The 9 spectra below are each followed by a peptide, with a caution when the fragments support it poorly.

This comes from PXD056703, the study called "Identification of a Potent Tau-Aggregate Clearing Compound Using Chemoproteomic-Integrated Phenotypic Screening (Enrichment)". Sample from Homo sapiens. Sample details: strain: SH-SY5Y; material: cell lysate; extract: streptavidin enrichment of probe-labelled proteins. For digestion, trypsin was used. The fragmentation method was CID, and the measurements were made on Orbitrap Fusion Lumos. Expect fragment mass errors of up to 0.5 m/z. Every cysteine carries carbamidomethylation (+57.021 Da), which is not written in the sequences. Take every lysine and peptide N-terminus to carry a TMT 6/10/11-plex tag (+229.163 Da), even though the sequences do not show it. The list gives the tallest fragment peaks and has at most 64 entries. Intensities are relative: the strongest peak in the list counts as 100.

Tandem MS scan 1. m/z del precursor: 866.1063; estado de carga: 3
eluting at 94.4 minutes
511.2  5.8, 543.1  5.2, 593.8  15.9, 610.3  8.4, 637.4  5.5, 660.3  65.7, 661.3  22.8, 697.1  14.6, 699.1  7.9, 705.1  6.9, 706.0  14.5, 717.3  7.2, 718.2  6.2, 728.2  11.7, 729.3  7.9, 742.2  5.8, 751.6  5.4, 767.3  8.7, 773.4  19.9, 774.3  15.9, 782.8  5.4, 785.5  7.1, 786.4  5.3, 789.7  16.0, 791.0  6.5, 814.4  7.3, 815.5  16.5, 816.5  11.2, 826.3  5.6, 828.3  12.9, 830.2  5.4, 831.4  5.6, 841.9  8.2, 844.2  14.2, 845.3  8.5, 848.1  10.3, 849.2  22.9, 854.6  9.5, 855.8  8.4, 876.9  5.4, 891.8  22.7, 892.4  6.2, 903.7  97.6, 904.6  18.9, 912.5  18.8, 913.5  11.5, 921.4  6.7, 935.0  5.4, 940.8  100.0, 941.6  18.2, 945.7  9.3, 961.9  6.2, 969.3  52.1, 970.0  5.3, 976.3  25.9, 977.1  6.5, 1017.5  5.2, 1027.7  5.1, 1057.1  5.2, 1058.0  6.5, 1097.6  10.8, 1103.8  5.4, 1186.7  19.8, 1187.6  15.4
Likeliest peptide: SPTNVSPNCPPAEATALPFSGPR (very likely, 90%)
Mods: only the fixed ones
Elemental formula: C110[13C]4H179N30[15N]O36S
Mass error: +0.6 ppm
Intensity explained: 44%
Observed mass: 2595.297 Da
Stretches of unproven order: S1-V5, N8-C9, P10-T15, F19-R23
Annotation: {"660.3": "y6", "661.3": "y6 iso1", "706.0": "y14++", "717.3": "b12-H2O++", "773.4": "y7", "815.5": "b6", "816.5": "b6 iso1", "876.9": "b15++", "891.8": "y17++", "903.7": "b16-H2O++", "912.5": "b7", "913.5": "b7 iso1", "935.0": "y18++", "969.3": "b17++", "1017.5": "b18++", "1186.7": "b9", "1187.6": "b9 iso1"}

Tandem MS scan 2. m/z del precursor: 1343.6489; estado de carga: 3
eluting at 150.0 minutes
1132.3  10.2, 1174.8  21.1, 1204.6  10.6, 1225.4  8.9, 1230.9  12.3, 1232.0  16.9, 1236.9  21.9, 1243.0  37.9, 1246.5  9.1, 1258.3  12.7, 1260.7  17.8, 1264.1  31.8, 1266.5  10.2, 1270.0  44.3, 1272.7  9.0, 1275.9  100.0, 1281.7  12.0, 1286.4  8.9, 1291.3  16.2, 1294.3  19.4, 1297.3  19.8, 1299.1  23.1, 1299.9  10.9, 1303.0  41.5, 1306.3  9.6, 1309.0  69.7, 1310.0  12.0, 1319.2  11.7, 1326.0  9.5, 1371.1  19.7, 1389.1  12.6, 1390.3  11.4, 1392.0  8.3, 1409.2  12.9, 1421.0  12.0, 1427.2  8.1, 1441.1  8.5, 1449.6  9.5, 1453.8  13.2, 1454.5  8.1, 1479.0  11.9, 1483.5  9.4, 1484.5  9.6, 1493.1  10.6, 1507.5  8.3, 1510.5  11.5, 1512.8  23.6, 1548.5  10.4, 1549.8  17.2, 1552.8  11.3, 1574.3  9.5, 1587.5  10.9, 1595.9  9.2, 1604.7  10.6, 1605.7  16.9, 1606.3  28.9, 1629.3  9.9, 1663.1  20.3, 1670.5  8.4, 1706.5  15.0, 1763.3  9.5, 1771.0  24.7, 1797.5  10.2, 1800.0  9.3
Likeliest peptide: unidentified
Observed mass: 4027.925 Da

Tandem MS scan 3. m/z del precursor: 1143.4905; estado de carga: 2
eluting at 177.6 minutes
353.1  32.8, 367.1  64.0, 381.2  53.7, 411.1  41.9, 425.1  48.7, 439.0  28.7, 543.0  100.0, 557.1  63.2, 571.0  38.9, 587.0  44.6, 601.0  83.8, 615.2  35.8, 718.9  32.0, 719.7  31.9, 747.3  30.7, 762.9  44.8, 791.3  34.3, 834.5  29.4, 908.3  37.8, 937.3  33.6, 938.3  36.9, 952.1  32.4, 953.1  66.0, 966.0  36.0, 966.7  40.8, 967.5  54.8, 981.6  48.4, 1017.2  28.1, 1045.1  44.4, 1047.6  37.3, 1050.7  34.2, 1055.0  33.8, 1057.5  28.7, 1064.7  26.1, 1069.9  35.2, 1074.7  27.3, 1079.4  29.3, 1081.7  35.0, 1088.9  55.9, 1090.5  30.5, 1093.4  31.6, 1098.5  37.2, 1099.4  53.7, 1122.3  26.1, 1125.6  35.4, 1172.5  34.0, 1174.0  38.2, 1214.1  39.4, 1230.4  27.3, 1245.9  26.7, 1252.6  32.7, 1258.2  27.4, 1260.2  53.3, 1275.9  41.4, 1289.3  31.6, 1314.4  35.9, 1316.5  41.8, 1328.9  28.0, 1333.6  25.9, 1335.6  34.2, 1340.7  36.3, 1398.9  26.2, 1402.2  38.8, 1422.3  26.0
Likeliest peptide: no reliable match
Observed mass: 2284.966 Da

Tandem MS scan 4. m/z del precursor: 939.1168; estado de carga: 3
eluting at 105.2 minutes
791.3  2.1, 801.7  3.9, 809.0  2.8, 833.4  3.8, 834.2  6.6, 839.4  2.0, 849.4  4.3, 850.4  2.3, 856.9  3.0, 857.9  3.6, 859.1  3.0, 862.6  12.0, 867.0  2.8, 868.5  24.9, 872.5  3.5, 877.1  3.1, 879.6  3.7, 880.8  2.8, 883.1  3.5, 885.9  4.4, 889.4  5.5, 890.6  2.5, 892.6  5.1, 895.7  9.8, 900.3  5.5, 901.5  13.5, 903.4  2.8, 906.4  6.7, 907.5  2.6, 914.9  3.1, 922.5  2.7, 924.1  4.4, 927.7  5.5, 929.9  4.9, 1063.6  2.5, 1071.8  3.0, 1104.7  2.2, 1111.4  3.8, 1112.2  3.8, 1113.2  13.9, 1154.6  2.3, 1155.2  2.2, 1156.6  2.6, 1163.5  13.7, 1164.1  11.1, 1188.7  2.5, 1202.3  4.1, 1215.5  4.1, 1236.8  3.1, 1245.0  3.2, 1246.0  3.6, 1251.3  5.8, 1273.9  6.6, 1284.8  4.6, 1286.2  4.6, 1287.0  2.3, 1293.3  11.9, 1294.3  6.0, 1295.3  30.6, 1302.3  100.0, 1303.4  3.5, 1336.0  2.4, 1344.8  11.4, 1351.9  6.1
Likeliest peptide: no reliable match
Observed mass: 2814.329 Da

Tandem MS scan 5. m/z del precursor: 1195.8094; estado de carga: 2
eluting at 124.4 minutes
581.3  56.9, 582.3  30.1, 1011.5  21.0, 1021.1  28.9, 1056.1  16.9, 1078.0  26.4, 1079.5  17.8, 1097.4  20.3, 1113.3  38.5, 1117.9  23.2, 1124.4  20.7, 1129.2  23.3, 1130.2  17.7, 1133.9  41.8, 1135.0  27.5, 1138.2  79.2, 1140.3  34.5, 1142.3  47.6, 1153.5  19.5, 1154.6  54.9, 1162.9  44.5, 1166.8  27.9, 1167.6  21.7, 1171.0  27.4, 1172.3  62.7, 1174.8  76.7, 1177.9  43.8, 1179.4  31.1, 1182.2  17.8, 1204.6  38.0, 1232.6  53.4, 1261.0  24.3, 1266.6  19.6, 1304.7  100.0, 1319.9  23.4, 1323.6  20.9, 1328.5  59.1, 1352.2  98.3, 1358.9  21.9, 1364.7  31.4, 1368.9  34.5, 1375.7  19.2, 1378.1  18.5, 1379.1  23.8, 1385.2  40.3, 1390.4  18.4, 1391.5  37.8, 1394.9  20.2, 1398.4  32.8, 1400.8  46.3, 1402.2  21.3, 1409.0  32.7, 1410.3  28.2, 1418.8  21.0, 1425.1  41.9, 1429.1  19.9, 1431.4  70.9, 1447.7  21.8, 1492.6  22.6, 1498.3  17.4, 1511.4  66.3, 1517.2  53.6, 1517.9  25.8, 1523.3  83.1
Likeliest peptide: unidentified
Observed mass: 2389.604 Da

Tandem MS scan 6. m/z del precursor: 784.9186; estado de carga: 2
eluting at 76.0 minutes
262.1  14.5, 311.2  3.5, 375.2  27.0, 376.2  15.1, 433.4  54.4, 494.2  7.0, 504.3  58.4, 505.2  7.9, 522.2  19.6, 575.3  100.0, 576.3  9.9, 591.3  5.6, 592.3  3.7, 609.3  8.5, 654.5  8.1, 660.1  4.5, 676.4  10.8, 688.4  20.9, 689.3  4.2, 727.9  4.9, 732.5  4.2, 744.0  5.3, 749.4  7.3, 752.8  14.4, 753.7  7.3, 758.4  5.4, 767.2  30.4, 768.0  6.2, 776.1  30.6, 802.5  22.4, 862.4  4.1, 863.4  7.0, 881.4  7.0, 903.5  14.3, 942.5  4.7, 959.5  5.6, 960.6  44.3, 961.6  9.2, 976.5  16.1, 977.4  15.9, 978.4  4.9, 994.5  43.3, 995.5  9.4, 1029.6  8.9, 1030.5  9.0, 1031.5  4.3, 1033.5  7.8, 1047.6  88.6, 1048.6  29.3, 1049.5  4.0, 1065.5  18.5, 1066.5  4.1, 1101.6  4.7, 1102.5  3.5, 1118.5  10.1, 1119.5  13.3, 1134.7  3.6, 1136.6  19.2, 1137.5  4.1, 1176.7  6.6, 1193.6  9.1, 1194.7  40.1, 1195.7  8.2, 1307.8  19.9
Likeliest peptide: no reliable match
Observed mass: 1567.823 Da

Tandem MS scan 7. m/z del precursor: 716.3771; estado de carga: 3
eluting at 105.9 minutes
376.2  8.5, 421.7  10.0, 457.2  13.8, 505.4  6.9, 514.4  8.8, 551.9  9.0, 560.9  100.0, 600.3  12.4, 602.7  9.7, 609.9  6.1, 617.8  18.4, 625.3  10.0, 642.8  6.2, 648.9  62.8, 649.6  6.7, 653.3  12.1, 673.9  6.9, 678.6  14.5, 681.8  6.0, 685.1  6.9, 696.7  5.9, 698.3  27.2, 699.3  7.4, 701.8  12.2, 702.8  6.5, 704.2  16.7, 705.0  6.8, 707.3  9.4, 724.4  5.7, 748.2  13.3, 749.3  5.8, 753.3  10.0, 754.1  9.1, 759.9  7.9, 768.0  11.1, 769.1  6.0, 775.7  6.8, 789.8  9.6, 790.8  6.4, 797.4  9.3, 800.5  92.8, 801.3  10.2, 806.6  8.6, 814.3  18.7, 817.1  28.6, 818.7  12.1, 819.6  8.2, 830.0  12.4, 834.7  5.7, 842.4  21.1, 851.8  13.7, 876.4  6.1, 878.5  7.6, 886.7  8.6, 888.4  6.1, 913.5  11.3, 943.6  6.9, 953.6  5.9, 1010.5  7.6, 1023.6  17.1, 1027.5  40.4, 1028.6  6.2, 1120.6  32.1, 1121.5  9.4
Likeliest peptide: LQELEANPPSDVYLSSR (very likely, 90%)
Mods: only the fixed ones
Elemental formula: C91[13C]4H152N23[15N]O32
Mass error: -0.7 ppm
Intensity explained: 37%
Observed mass: 2146.109 Da
Stretches of unproven order: L1-E3, L4-E5, P9-D11, Y13-S15, S16-R17
Annotation: {"551.9": "y10-H2O++", "560.9": "y10++", "600.3": "b3", "617.8": "y11++", "625.3": "y5", "653.3": "y12++", "707.3": "y6-NH3", "724.4": "y6", "830.0": "y15-H2O++", "842.4": "b5", "913.5": "b6", "943.6": "b15++", "1010.5": "b7-NH3", "1023.6": "y9", "1027.5": "b7", "1028.6": "b7 iso1", "1120.6": "y10", "1121.5": "y10 iso1"}

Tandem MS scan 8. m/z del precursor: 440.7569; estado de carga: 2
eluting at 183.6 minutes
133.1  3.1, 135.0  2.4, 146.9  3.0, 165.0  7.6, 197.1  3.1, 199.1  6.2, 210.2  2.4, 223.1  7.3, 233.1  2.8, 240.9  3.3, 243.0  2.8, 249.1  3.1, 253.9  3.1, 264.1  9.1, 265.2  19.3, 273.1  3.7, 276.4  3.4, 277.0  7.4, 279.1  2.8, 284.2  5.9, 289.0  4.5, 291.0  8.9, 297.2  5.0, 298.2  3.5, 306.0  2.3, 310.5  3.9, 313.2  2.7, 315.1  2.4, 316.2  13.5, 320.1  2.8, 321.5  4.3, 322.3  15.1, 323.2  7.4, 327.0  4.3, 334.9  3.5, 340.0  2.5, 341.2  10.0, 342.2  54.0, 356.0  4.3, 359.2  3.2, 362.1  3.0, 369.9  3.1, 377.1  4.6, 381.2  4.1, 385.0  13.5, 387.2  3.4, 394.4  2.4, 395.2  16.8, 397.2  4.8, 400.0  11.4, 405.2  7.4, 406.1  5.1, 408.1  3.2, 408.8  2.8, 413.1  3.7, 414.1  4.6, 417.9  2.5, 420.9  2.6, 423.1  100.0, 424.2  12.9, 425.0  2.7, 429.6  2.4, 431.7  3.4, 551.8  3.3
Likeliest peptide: unknown
Observed mass: 879.499 Da

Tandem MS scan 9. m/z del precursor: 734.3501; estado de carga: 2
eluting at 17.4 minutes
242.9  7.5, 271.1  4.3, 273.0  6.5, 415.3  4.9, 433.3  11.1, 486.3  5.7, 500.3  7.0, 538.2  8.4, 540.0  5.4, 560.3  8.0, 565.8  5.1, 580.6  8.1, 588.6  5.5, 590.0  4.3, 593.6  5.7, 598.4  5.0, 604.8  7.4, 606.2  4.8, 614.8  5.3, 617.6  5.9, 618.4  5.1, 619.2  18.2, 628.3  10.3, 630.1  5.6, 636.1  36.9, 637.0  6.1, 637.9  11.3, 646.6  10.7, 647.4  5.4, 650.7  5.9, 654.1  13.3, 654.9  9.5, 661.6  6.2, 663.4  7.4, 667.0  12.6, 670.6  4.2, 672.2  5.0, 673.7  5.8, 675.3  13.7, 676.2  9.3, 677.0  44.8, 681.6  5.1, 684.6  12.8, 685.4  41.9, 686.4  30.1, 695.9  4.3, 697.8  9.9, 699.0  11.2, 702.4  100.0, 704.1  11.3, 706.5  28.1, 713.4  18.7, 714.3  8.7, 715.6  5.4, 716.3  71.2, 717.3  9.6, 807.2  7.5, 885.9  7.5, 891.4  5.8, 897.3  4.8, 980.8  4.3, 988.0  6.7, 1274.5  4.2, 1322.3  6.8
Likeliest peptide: no confident match
Observed mass: 1466.686 Da